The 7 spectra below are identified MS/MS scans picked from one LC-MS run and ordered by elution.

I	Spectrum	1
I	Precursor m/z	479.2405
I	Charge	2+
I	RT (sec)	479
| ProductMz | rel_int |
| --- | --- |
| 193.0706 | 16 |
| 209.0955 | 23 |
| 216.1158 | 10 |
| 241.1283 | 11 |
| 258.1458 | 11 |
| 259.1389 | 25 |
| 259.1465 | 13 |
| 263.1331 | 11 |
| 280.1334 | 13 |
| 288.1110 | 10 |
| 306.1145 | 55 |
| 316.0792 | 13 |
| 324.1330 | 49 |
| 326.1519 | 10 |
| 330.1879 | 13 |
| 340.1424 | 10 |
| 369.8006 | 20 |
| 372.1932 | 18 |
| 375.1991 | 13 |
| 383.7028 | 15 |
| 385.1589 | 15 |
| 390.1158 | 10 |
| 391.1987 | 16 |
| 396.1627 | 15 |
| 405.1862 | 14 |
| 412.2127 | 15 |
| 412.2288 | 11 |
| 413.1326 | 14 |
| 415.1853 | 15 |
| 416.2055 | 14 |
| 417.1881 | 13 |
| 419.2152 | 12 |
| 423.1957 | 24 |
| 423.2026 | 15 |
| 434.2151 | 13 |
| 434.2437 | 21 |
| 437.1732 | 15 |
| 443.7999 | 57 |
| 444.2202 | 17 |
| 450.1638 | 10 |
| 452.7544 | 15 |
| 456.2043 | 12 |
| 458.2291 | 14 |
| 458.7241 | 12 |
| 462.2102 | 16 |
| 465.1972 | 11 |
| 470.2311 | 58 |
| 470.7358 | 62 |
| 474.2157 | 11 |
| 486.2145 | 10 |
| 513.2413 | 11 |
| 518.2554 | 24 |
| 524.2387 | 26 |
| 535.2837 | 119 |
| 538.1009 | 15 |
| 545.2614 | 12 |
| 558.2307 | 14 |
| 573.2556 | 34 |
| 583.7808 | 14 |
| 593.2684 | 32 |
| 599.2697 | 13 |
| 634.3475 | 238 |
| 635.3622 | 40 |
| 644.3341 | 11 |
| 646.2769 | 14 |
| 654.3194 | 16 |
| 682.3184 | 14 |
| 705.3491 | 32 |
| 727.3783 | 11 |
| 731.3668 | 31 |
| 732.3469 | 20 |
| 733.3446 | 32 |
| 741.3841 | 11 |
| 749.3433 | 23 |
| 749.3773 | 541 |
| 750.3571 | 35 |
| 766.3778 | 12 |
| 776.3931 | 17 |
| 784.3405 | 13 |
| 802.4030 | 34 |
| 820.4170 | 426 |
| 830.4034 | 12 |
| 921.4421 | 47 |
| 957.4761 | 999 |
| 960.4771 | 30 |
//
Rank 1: HADVTSATR, confident
Elemental formula: C38H64N14O15
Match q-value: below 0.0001
Taxon: Caulobacter vibrioides
Marked peaks: y2-NH3 at 259.1389; b3-H2O at 306.1145; b3 at 324.1330; y7++ at 375.1991; b4-H2O at 405.1862; b4 at 423.1957; y4 at 434.2437; p-H2O++ at 470.2311; p-NH3++ at 470.7358; y5-NH3 at 518.2554; b5 at 524.2387; y5 at 535.2837; b6-H2O at 593.2684; y6 at 634.3475; a7 at 654.3194; b7 at 682.3184; y7-H2O at 731.3668; y7-NH3 at 732.3469; y7 at 749.3773; y8-H2O at 802.4030; y8 at 820.4170; p at 957.4761

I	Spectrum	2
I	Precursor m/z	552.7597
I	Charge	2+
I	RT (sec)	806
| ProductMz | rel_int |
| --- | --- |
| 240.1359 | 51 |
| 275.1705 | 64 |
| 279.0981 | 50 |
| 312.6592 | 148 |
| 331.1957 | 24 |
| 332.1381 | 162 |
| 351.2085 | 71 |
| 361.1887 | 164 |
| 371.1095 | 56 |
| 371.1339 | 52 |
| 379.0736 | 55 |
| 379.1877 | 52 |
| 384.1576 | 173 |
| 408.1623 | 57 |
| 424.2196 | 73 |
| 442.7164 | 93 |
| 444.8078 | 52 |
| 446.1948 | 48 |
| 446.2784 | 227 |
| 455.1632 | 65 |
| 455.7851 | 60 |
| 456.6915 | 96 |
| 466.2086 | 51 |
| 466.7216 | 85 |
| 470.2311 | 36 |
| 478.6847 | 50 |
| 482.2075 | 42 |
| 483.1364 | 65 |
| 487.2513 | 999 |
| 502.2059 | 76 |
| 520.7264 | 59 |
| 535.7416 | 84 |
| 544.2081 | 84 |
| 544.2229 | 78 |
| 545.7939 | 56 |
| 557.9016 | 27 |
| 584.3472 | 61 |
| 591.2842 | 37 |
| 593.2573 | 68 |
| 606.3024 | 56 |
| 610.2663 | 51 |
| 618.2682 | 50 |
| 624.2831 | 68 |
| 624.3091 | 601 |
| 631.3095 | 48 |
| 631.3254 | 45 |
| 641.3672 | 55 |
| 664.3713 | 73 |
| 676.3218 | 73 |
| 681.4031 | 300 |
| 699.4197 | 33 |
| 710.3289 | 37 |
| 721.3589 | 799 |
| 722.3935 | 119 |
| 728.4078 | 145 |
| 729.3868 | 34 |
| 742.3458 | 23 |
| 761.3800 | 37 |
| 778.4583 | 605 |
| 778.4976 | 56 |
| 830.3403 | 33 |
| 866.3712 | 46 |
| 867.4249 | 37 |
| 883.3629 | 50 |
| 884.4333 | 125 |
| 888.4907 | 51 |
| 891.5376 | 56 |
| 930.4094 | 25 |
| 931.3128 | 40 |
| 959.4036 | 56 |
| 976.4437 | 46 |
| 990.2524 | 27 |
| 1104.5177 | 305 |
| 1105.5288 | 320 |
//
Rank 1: GYYPHPDGAK, confident
Elemental formula: C51H69N13O15
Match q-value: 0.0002
Taxon: Caulobacter vibrioides
Marked peaks: y3 at 275.1705; y6++ at 312.6592; y7++ at 361.1887; b3 at 384.1576; y8++ at 442.7164; y5-NH3 at 470.2311; y5 at 487.2513; y6-H2O at 606.3024; b5 at 618.2682; y6 at 624.3091; y7 at 721.3589; b7 at 830.3403; y8 at 884.4333; p at 1104.5177; p iso1 at 1105.5288

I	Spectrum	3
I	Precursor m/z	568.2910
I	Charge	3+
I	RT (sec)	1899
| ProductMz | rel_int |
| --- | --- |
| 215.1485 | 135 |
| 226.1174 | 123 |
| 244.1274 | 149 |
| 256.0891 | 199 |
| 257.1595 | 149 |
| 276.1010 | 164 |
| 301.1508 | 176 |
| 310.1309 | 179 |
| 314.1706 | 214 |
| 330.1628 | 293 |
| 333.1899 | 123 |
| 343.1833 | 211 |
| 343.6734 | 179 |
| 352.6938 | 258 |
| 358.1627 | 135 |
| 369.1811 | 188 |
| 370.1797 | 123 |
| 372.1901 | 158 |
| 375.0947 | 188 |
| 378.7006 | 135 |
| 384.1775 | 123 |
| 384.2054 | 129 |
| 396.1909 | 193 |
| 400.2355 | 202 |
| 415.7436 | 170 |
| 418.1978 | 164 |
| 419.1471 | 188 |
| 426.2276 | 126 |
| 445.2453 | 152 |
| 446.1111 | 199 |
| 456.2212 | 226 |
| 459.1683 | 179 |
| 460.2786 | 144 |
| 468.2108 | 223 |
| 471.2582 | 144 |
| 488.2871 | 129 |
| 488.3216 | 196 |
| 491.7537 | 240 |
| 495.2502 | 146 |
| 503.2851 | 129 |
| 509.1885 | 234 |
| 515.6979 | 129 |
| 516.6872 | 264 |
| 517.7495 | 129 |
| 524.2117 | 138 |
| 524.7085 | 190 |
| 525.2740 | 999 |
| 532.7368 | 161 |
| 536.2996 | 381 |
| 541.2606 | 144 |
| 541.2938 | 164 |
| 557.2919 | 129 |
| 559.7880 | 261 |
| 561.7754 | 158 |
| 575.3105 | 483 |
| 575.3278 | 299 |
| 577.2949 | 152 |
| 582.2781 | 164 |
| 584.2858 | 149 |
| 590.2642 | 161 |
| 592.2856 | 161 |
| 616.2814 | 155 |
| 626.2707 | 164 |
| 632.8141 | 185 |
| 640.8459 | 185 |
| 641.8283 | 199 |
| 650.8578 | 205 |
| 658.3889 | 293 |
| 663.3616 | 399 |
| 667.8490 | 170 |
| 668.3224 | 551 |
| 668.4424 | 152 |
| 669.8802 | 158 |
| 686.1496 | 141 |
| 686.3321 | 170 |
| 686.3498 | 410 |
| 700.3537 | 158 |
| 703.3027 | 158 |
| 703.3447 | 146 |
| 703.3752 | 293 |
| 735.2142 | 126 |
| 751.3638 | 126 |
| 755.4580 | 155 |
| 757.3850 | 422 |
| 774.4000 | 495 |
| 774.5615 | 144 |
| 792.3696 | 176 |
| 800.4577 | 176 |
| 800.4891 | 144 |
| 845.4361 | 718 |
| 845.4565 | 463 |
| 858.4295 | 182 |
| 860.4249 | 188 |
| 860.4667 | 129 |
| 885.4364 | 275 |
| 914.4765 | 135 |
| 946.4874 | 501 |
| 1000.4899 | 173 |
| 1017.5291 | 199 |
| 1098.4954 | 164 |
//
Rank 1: GESLEAVATAAQSNVQK, probable
Elemental formula: C70H119N21O28
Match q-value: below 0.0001
Taxon: Caulobacter vibrioides
Marked peaks: internal ATA-H2O at 226.1174; internal ATA at 244.1274; b3-H2O at 256.0891; y2-H2O at 257.1595; internal SNV at 301.1508; internal LEA at 314.1706; internal ESL at 330.1628; y6-H2O++ at 343.1833; y6-NH3++ at 343.6734; b4-H2O at 369.1811; y7-H2O++ at 378.7006; y4-NH3 at 471.2582; y4 at 488.2871; y5 at 575.3105; b7-H2O at 668.3224; b7 at 686.3321; y6-NH3 at 686.3498; y6 at 703.3752; b8 at 757.3850; y7 at 774.4000; y8 at 845.4565; b9 at 858.4295; y9 at 946.4874; b11 at 1000.4899; y10 at 1017.5291

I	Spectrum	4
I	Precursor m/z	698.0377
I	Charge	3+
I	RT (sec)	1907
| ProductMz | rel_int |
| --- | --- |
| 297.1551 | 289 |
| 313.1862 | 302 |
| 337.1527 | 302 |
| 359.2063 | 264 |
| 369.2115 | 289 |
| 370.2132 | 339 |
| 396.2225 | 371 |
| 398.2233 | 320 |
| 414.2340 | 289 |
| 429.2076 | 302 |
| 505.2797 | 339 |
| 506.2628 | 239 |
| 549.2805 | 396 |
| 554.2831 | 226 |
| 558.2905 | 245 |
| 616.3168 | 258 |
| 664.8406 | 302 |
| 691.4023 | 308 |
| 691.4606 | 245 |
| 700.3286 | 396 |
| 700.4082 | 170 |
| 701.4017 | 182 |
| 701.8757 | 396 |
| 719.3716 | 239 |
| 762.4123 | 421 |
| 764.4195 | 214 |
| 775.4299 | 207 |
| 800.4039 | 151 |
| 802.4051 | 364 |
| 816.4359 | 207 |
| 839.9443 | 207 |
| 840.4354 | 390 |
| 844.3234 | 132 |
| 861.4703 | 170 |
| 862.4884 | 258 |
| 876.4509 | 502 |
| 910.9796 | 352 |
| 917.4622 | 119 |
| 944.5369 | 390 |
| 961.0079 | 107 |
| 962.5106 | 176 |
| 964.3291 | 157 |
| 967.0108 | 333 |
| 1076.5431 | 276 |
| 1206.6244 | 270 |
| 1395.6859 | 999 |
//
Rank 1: ATVAAPTFKADGTVASVTATGR, probable
Elemental formula: C90H150N26O31
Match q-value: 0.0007
Taxon: Caulobacter vibrioides
Marked peaks: b5-H2O at 396.2225; b5 at 414.2340; y5 at 505.2797; b13++ at 616.3168; y8 at 762.4123; y17++ at 839.9443; y9 at 861.4703; y19++ at 910.9796; y10 at 962.5106

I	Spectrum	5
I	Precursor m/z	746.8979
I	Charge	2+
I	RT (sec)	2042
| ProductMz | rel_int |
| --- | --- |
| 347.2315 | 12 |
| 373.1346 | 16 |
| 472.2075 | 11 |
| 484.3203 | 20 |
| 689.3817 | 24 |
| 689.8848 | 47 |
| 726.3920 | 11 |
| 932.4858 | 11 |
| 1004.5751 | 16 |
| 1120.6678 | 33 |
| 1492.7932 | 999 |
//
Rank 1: DQEVYFARPVLR, probable
Elemental formula: C68H105N19O19
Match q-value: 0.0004
Taxon: Caulobacter vibrioides
Marked peaks: b3 at 373.1346; b4 at 472.2075; y4 at 484.3203; y11++ at 689.3817; y8-NH3 at 1004.5751; y9 at 1120.6678; p at 1492.7932

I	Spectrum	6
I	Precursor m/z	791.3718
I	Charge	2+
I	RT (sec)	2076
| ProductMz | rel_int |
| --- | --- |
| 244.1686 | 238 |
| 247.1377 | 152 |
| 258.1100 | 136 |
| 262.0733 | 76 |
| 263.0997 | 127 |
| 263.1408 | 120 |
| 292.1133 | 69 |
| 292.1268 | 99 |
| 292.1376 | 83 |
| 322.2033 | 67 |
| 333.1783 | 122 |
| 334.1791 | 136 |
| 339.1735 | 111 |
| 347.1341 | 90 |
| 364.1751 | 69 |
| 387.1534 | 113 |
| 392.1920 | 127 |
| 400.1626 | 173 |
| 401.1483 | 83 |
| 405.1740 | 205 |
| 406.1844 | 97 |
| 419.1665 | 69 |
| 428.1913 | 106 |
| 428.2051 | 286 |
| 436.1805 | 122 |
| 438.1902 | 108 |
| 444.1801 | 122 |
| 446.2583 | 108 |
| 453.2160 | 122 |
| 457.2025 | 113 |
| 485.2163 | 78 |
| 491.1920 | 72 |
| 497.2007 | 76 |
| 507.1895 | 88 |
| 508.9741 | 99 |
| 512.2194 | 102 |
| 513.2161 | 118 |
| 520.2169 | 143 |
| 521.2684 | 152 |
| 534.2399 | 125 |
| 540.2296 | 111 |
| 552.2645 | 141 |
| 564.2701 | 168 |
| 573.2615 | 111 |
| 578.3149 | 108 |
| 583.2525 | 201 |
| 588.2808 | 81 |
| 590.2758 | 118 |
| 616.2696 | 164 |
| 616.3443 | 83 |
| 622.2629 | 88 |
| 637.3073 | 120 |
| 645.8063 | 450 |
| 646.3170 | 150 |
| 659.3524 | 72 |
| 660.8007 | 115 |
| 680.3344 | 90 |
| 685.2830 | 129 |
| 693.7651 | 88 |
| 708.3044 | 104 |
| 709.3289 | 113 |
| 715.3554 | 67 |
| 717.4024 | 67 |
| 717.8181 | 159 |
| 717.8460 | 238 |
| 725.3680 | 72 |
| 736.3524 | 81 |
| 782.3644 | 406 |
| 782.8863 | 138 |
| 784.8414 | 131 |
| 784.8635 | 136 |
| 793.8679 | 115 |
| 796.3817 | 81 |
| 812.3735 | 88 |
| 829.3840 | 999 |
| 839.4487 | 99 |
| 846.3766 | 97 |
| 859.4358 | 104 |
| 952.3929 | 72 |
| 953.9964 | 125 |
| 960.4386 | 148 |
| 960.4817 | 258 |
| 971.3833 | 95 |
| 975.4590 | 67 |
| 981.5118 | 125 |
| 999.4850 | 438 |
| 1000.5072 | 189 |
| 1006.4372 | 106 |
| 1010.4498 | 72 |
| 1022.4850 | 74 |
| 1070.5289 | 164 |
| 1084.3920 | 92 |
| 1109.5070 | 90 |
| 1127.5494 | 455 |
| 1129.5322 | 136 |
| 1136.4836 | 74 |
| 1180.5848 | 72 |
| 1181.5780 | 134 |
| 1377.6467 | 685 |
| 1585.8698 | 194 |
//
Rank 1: FGSYGAGIDHMLADK, confident
Elemental formula: C70H104N18O22S
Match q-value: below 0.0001
Taxon: Caulobacter vibrioides
Marked peaks: b3 at 292.1268; y3 at 333.1783; y7-H2O++ at 406.1844; y4 at 446.2583; b5 at 512.2194; y11++ at 564.2701; b6 at 583.2525; b12-H2O++ at 616.2696; b7-H2O at 622.2629; y12-NH3++ at 637.3073; y12++ at 645.8063; b13++ at 660.8007; y13-H2O++ at 680.3344; y14-NH3++ at 709.3289; y14++ at 717.8460; p-H2O++ at 782.3644; y7-NH3 at 812.3735; y7 at 829.3840; y9 at 999.4850; y10 at 1070.5289; y11 at 1127.5494; b11 at 1136.4836; y13 at 1377.6467

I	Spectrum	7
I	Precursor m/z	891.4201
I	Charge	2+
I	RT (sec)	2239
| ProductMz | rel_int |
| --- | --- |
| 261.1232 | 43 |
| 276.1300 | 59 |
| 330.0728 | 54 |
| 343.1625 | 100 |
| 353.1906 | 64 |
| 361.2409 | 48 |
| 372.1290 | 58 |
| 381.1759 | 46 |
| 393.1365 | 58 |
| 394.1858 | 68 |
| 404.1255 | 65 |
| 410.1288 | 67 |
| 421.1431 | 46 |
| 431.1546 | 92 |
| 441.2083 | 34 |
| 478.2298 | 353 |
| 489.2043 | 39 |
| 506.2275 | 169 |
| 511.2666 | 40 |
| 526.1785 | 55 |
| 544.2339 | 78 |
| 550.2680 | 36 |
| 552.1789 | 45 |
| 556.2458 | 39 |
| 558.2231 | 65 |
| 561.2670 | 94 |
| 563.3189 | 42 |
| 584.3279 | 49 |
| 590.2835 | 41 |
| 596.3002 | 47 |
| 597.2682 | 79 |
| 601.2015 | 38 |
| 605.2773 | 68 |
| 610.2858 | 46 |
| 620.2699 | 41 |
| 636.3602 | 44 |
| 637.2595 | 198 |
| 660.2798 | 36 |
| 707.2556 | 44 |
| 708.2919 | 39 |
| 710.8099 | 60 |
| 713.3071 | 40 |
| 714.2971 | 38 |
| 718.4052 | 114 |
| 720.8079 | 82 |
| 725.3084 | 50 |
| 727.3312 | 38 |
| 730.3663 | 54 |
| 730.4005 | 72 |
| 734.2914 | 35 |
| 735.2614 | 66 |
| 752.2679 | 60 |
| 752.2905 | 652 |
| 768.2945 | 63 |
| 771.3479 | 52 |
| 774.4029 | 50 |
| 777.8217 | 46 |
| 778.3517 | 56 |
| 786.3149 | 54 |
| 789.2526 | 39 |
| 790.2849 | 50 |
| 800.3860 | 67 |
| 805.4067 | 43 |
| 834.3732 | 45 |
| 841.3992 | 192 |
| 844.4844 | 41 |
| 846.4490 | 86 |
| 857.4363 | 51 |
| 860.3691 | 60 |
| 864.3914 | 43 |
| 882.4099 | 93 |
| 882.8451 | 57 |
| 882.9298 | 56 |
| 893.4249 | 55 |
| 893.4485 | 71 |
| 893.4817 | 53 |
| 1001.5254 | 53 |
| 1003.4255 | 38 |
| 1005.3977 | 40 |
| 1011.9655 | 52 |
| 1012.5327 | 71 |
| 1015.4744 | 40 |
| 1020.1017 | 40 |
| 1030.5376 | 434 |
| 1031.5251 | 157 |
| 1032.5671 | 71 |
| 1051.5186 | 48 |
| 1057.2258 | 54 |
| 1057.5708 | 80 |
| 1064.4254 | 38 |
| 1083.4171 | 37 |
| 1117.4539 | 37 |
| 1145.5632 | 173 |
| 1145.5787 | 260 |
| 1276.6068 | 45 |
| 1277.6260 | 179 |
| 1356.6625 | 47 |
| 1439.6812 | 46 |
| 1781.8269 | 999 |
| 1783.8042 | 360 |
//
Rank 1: IDNYMDPSGAEEVLTK, probable
Elemental formula: C76H120N18O29S
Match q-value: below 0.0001
Taxon: Caulobacter vibrioides
Marked peaks: b3 at 343.1625; y3 at 361.2409; internal DNY at 393.1365; a4 at 478.2298; b4-NH3 at 489.2043; b4 at 506.2275; b5 at 637.2595; y6 at 718.4052; b6-H2O at 734.2914; b6-NH3 at 735.2614; b6 at 752.2905; y8 at 846.4490; p-H2O++ at 882.4099; y10-H2O at 1012.5327; y10 at 1030.5376; b10 at 1064.4254; y11 at 1145.5632; y12 at 1276.6068; y13 at 1439.6812; p at 1781.8269

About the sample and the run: The origin of the sample is Caulobacter vibrioides NA1000. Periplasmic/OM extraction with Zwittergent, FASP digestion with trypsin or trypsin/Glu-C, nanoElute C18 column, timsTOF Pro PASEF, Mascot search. The peptides result from digestion with trypsin. Instrument used: timsTOF Pro.